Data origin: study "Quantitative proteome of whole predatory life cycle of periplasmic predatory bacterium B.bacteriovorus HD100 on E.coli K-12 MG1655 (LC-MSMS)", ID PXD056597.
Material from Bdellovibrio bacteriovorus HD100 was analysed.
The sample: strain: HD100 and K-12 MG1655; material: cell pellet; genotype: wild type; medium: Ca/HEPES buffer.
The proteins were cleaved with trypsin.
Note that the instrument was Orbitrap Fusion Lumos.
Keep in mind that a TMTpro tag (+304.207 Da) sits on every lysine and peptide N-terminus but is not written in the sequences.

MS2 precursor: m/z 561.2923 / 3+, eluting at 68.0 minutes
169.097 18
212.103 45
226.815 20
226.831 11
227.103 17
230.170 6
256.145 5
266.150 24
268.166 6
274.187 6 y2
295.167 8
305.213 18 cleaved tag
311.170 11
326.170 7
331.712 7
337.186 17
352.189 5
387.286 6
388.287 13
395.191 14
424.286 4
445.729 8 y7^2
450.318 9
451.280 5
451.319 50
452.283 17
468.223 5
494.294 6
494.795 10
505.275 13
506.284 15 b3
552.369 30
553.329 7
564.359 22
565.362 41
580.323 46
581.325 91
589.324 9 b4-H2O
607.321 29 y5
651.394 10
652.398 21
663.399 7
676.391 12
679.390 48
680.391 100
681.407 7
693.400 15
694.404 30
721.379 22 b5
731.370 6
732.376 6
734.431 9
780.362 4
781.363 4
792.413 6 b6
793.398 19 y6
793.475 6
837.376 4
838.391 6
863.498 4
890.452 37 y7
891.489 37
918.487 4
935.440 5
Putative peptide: GSGTNAPWGFEVR
Assignment confidence: 0.90
Calculated monoisotopic mass: 1680.8545 Da
Error: +0.4 ppm
Share of listed intensity explained: 15%
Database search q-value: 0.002
Protein: Uncharacterized protein (Bd2644, Q6MJX2)
Position in protein: 426-438
Precursor neutral mass: 1680.855 Da
Likely interfering peptide: FEVPNVENK, charge 3, m/z 561.99; its peaks: y1 = 451.32, y2 = 565.36, b2 = 581.33, b3 = 680.39, y3 = 694.40, y4 = 793.48, b5 = 891.49